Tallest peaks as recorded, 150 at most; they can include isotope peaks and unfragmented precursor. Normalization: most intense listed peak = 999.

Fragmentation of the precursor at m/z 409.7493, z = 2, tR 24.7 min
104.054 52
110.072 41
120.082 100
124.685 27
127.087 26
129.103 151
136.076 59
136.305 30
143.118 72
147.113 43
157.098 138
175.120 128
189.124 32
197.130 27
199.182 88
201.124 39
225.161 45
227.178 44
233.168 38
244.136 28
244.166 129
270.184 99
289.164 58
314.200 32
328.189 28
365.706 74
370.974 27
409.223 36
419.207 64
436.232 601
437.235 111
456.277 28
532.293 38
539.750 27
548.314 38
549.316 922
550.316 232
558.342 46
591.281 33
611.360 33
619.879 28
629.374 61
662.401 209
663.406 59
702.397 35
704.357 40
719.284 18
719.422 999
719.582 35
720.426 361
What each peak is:
175.12 → y1
289.16 → y3
436.23 → y4
549.32 → y5
719.42 → y7
270.18 → b3
419.21 → y4-NH3
532.29 → y5-NH3
702.40 → y7-NH3
143.12 → a2
120.08 → imm F
437.24 → y4 isotope
550.32 → y5 isotope
720.43 → y7 isotope
Proposed sequence: VAVIFGGR
Estimated confidence: 0.95
Other contenders: none
PTMs: none | Chemical formula: C38H63N11O9 | Precursor mass error: +3.7 ppm | Share of listed intensity explained: 67% | Cleavages seen: 5 of 7 | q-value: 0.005

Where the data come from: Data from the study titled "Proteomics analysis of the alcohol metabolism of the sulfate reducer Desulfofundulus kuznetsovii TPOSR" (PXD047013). Sample: Desulfofundulus sp. TPOSR. Sample details: strain: TPOSR (DSM 110707); genome: GCF_011393055.1; material: cells; treatment: lactate (20 mM) as electron donor; time: mid-exponential phase. For digestion, trypsin was used. Data were collected with HCD fragmentation on Orbitrap Exploris 480.